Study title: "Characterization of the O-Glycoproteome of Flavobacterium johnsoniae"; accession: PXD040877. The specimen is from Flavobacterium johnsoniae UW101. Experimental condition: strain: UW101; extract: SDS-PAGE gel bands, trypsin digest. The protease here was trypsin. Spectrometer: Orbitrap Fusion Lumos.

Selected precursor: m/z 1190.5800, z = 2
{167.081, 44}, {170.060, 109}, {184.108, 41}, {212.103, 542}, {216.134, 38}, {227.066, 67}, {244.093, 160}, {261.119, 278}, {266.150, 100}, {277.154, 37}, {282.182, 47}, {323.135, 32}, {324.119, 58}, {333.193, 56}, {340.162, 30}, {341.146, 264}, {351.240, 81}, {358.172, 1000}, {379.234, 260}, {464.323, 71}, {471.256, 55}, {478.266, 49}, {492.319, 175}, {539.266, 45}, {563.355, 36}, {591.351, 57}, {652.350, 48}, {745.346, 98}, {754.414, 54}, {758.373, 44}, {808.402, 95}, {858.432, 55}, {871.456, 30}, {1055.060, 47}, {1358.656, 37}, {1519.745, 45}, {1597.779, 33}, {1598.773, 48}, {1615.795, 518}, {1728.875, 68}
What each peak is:
  184.108 internal PN-CO
  212.103 internal PN
  216.134 b2
  244.093 y2-NH3
  261.119 y2
  277.154 internal IY
  340.162 y3-H2O
  341.146 y3-NH3
  358.172 y3
  471.256 y4
  478.266 b4
  563.355 a5
  591.351 b5
  754.414 b6
  1358.656 b11
Plausible peptides:
- SKYVIYFNDLDGSYLMIPNQ, fair, 80%
- SKYVIYFNDLDGSLYMIPNQ, speculative, 10%
The peaks leave doubt about the order of one residue pair.
Probable second peptide in the scan: IC[+57.0215]PPAIIPPSFSLEIPNEETR/2 at m/z 1190.61, with b5 539.266, b6 652.350, y6 745.346, y7 858.432, y14 1615.795, y15 1728.875